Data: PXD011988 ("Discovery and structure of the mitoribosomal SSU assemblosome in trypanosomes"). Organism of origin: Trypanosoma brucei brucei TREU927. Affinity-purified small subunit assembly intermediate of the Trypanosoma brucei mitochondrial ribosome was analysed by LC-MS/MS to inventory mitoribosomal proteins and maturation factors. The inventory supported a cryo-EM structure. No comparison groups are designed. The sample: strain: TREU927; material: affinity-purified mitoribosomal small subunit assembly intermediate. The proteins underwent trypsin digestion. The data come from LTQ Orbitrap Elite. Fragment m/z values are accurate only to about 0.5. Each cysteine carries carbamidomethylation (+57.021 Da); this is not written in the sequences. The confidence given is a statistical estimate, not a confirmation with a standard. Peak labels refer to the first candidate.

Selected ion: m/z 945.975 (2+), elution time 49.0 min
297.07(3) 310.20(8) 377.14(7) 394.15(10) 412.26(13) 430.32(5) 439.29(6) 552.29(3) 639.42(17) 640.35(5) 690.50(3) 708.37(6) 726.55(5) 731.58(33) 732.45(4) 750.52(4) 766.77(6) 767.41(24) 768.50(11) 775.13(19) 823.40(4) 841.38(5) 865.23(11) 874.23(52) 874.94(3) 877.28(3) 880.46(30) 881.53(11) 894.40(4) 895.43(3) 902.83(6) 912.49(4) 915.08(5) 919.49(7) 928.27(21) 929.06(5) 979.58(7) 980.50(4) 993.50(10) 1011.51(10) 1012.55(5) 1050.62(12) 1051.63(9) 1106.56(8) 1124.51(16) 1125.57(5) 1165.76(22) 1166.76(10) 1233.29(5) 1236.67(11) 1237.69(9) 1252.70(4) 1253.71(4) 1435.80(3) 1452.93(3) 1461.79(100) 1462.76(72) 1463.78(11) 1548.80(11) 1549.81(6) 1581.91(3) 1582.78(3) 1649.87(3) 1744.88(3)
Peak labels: y(2) +YK (310.20), y(3) +E (439.29), y(4) +L (552.29), y(5) +S (639.42), y(6) +Q (767.41), y(7) +I (880.46), y(8) +V (979.58), y(9) +A (1050.62), y(10) +D (1165.76), y(11) +A (1236.67), y(13) +PQ (1461.79), y(13)++ (731.58), y(14) +S (1548.80), y(14)++ (775.13), y(15) +T (1649.87), y(16)++ +P (874.23), b(5) (430.32), b(9) (841.38), b(10) +A (912.49), b(11) +V (1011.51), b(12) +I (1124.51), b(13) +Q (1252.70), b(15) +SL (1452.93), b(16) +E (1581.91), b(17) +Y (1744.88), y(6)-NH3 (750.52), y(16)-H2O++ (865.23), b(5)-H2O (412.26), b(8)-H2O (708.37), b(9)-H2O (823.40), b(10)-H2O (894.40), b(11)-H2O (993.50), b(12)-H2O (1106.56), b(15)-NH3 (1435.80), y(5) 13C (640.35), y(6) 13C (768.50), y(7) 13C (881.53), y(8) 13C (980.50), b(11) 13C (1012.55), y(9) 13C (1051.63), b(12) 13C (1125.57), y(10) 13C (1166.76), y(11) 13C (1237.69), b(13) 13C (1253.71), y(13) 13C (1462.76), y(14) 13C (1549.81), b(16) 13C (1582.78)
Proposed peptide: SGPTSPQADAVIQSLEYK
Confidence: high, 99%
Modifications: none
Formula: C82H131N21O30
Theoretical neutral mass: 1889.9371 Da
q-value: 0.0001
Measured neutral mass: 1889.935 Da